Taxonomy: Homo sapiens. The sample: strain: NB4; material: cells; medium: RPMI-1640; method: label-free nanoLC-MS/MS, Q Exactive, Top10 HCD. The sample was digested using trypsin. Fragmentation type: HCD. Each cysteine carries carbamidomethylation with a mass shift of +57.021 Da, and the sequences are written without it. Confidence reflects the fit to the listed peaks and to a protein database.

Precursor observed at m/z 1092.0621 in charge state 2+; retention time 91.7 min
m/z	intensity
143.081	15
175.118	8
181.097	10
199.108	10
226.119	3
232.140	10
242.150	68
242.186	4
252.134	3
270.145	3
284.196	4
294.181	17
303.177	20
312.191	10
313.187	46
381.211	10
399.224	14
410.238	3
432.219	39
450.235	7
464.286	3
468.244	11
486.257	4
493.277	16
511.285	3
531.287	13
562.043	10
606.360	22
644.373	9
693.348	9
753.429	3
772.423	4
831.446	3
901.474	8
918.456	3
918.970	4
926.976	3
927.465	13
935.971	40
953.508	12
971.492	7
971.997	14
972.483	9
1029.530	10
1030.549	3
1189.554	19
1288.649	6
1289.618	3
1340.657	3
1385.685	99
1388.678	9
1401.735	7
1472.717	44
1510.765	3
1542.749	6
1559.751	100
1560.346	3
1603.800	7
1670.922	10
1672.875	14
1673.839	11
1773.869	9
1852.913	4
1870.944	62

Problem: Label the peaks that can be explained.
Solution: 143.081 b1, 175.118 y1, 181.097 int. PT-H2O, 199.108 int. PT, 232.140 y2, 242.150 b2, 252.134 int. APT-H2O, 270.145 int. APT, 294.181 int. PTI-H2O, 303.177 y3, 312.191 int. PTI, 313.187 b3, 399.224 int. PTIS, 410.238 b4, 432.219 y4, 486.257 int. PTISS, 493.277 b5-H2O, 511.285 b5, 531.287 y5, 606.360 b6-H2O, 644.373 y6, 693.348 y12^2+, 772.423 y7, 901.474 y8, 926.976 y17-H2O^2+, 927.465 y17-NH3^2+, 935.971 y17^2+, 971.492 y18^2+, 971.997 y18^2+ M+1, 1029.530 y9, 1189.554 y10, 1385.685 y12, 1472.717 y13, 1559.751 y14, 1773.869 y16, 1852.913 y17-H2O, 1870.944 y17

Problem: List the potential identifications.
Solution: [Carbamyl]-VVAPTISSPVCQEQLVEAGR
P(correct): 99%
Also possible: -

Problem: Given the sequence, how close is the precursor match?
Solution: With a calculated m/z of 1092.0599, the error comes to +2.0 ppm.

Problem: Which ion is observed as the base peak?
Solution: Peak at m/z 1559.751, assigned y14: the last 14 residues (SSPVCQEQLVEAGR), charge 1+.

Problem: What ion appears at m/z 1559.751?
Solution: What appears at m/z 1559.751 is y14, namely the last 14 residues (SSPVCQEQLVEAGR), charge 1+.

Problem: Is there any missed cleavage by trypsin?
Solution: None present.